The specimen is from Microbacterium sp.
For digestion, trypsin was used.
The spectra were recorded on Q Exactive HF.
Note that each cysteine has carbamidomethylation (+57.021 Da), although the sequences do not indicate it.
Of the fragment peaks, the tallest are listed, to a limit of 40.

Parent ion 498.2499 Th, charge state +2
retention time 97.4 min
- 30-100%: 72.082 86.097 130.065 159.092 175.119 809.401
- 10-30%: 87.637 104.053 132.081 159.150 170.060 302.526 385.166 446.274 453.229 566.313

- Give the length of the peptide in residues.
  7 residues in total.

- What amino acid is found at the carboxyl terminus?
  R (arginine).

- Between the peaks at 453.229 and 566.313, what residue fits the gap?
  Difference 113.084, in line with leucine or isoleucine (L/I) (residue mass 113.084).

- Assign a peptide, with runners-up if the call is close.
  WGWIFMR
Certainty: very strong
Other candidates: -

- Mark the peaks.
  86.10 is imm. L/I; 104.05 is imm. M; 159.09 is imm. W; 175.12 is y1; 453.23 is y3; 566.31 is y4; 809.40 is y6

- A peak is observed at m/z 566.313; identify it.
  m/z 566.313 is identified as y4, representing the last 4 residues (IFMR), charge 1+.

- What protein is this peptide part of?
  Succinate dehydrogenase hydrophobic membrane anchor subunit (NMQ05_06195, A0ACD4B9X7, Microbacterium maritypicum), residues 22 to 28; number of other genes with the same peptide: 2.

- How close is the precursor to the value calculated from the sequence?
  Error in ppm: +0.5 (calculated m/z 498.2496).

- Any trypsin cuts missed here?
  No missed cleavages.